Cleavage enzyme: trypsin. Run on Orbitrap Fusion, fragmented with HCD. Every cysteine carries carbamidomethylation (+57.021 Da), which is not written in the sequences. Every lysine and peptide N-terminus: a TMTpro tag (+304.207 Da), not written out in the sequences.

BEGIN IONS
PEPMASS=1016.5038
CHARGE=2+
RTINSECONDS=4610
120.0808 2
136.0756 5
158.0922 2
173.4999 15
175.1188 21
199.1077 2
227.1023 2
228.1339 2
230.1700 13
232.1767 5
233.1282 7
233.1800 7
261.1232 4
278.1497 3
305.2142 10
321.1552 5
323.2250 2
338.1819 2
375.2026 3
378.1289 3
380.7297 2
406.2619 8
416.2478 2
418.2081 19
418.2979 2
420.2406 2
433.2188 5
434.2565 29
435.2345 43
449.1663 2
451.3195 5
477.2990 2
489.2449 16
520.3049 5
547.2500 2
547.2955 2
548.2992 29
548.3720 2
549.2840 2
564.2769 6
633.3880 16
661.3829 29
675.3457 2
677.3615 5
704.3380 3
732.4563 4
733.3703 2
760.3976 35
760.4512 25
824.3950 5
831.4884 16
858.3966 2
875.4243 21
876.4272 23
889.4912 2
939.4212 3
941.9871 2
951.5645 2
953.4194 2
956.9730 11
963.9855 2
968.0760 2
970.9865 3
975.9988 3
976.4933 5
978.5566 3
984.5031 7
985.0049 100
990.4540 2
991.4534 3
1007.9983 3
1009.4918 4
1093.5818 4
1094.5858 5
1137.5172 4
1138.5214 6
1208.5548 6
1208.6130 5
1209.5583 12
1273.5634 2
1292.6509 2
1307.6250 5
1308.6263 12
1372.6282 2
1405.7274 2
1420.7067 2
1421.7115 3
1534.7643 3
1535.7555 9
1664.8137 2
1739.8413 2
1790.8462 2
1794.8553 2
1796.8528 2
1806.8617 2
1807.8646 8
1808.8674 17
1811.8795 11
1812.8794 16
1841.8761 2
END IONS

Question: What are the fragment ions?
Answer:
  175.1188 y1 +R
  338.1819 y2 +Y
  435.2345 y3 +P
  564.2769 y4 +E
  677.3615 y5 +I
  824.3950 y6 +M[+15.9949]
  939.4212 y7 +D
  434.2565 b1 +E
  548.2992 b2 +N
  661.3829 b3 +I
  760.4512 b4 +V
  831.4884 b5 +A
  978.5566 b6 +F
  1093.5818 b7 +D
  1208.6130 b8 +D
  158.0922 y1-17
  321.1552 y2-17
  418.2081 y3-17
  547.2500 y4-17
  760.3976 y6-64
  875.4243 y7-64
  990.4540 y8-64
  1137.5172 y9-64
  1208.5548 y10-64
  1307.6250 y11-64
  1420.7067 y12-64
  406.2619 a1
  520.3049 a2
  633.3880 a3
  732.4563 a4
  984.5031 prec-64^2
  1007.9983 prec-17^2
  378.1289 internal FDD
  449.1663 internal AFDD
  120.0808 imm. F
  136.0756 imm. Y
  305.2142 cleaved tag
  876.4272 y7-64+i
  1094.5858 b7+i
  1138.5214 y9-64+i

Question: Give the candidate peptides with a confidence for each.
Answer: ENIVAFDDM[+15.9949]IEPYR
Estimated probability: 99%

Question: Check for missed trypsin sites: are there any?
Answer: Zero missed sites.

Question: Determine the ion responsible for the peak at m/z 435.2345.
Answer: mz=435.2345; ion=y3; description=the last 3 residues (PYR), charge 1+